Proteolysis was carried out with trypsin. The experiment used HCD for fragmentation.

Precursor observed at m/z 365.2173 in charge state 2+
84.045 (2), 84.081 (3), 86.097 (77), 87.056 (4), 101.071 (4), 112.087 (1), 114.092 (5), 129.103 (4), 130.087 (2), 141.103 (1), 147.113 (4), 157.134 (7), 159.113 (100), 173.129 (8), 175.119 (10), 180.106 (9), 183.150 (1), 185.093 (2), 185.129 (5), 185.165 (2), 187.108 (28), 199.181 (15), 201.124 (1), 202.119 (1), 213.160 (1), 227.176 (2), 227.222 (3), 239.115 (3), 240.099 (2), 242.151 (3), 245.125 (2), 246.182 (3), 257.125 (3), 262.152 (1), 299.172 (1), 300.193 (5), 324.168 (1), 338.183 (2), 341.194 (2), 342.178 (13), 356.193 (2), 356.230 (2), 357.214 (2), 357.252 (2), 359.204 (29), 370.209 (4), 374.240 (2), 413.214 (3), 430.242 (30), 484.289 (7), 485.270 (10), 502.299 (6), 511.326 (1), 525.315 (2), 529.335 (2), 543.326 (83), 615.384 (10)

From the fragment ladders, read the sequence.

For the precursor at m/z 365.2173 in charge state 2+, the neutral mass is 728.420 Da.

y ladder as read from the C-terminus, with water plus a proton (19.018) as the base:
y1 175.119: +156.101 = R
y2 262.152: +87.033 = S
y3 359.204: +97.052 = P
y4 430.242: +71.038 = A
y5 543.326: +113.084 = L/I
Spacing between the final y ion and MH+: 186.10 = a gap, perhaps S + V

b series read N-terminus first; origin at a proton (1.007):
b2 187.108: +186.101 = a gap, perhaps S + V
b3 300.193: +113.085 = L/I

These steps get as far as (186.101 Da)LAPSR, leaving the gaps open. Each L may be isoleucine.

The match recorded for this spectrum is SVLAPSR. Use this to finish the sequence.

186.101 = SV (calculated 186.100)
Total: 728.418 Da calculated, 728.420 Da from the precursor.

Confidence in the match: 0.99
Ions assigned: 86.097 [imm. L/I]; 112.087 [imm. R-17]; 157.134 [int LA-28]; 159.113 [a_2]; 175.119 [y_1]; 185.093 [int PS]; 185.129 [int LA]; 185.165 [int VL-28]; 187.108 [b_2]; 213.160 [int VL]; 245.125 [y_2-17]; 262.152 [y_2]; 300.193 [b_3]; 341.194 [y_3-18]; 342.178 [y_3-17]; 359.204 [y_3]; 413.214 [y_4-17]; 430.242 [y_4]; 525.315 [y_5-18]; 543.326 [y_5]